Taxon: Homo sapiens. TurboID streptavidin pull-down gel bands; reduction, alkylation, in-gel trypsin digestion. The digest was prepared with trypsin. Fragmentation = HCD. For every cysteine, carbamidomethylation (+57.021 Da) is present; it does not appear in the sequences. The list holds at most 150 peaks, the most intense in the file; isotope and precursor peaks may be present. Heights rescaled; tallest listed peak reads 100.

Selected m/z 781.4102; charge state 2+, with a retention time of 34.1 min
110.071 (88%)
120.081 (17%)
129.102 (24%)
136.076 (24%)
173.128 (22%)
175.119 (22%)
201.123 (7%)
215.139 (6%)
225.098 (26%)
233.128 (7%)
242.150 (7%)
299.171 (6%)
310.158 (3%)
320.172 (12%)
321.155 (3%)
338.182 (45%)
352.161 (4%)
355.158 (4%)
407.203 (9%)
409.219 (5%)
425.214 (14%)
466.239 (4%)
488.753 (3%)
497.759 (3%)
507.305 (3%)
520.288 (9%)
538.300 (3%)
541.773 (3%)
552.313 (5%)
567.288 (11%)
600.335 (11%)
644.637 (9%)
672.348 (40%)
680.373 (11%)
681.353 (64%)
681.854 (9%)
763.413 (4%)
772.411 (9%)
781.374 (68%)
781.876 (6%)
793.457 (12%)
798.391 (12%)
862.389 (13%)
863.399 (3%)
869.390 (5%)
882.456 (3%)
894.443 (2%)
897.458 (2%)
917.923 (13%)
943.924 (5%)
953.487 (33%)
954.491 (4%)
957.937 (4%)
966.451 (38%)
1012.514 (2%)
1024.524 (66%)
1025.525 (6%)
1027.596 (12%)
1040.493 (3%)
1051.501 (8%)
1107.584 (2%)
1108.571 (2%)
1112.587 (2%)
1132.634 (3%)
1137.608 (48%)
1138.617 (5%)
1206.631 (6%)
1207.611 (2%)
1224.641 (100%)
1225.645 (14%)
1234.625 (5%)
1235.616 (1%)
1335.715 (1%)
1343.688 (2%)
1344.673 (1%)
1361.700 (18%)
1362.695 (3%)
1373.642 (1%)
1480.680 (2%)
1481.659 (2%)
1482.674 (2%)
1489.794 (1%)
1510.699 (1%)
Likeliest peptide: TVHSLACLLTQYR
ID confidence: secure, 99%
Chemical formula: C68H112N20O20S
Monoisotopic mass: 1560.8082 Da
Cleavages seen: 11 of 12
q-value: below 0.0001
Protein match: Multifunctional protein CAD (CAD, P27708)
Organism: Homo sapiens
Fragment ions:
y1: 175.119
y3: 466.239
y4: 567.288
y5: 680.373
y6: 793.457
y7: 953.487
y8: 1024.524
y9: 1137.608
y11: 1361.700
y11²⁺: 681.353
b2: 201.123
b3: 338.182
b4: 425.214
b5: 538.300
b8: 882.456
b11: 1224.641
y2-NH3: 321.155
y11-H2O: 1343.688
y11-NH3: 1344.673
y11-H2O²⁺: 672.348
b3-H2O: 320.172
b4-H2O: 407.203
b5-H2O: 520.288
b11-H2O: 1206.631
b11-NH3: 1207.611
a2: 173.128
precursor-H2O²⁺: 772.411
int LT: 215.139
int HS: 225.098
int HSLA: 409.219
imm H: 110.071
imm Y: 136.076
y11²⁺ iso1: 681.854
y7 iso1: 954.491
y8 iso1: 1025.525
y9 iso1: 1138.617
b11 iso1: 1225.645
y11 iso1: 1362.695